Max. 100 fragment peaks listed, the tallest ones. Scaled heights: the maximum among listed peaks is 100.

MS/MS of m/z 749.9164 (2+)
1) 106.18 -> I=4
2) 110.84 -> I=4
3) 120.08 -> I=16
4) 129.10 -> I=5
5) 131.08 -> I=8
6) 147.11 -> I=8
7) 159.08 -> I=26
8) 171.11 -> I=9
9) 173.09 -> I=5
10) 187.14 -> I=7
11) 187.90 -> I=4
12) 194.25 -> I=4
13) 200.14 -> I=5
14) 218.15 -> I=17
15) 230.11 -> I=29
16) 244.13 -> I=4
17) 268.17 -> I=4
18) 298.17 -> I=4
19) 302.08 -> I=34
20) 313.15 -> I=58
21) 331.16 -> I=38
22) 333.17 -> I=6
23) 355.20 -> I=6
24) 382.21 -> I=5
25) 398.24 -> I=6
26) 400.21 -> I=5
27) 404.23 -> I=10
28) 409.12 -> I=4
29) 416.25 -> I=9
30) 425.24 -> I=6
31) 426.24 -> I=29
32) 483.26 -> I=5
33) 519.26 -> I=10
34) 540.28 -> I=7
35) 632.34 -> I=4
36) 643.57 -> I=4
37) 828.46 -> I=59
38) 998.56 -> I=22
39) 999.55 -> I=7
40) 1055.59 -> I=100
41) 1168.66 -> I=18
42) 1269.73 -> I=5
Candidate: SAATIGGLPVLDWAK
Probability correct: 99%
Modifications: none; Elemental formula: C69H111N17O20; Precursor error: -0.6 ppm; Explained intensity: 79%; Bond coverage: 11 of 14; From protein: L-lactate dehydrogenase (ldh, A0A3Q8CCF5); Location: 189-203; Organism: Liquorilactobacillus hordei; Neutral mass: 1497.818 Da; Order taken from the database: S1-A2, G7-L8, P9-V10
Labelled peaks:
129.10: y1-H2O
131.08: a2
147.11: y1
159.08: b2
171.11: internal IG
173.09: internal AT
200.14: y2-H2O
218.15: y2
230.11: b3
244.13: internal AAT
268.17: internal GLP
313.15: b4-H2O
331.16: b4
404.23: y3
425.24: internal PVLD
426.24: b5-H2O
483.26: b6-H2O
519.26: y4
540.28: b7-H2O
632.34: y5
828.46: y7
998.56: y9
1055.59: y10
1168.66: y11
1269.73: y12

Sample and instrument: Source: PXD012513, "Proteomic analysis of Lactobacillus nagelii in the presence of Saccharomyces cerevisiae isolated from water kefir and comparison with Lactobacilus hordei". Recorded for this sample: organism: Liquorilactobacillus hordei; strain: TMW 1.1822; material: whole culture cells; treatment: none (single culture); time: 10 hour; medium: water kefir medium. Digest: trypsin. Instrument = Q Exactive HF; fragmentation = HCD.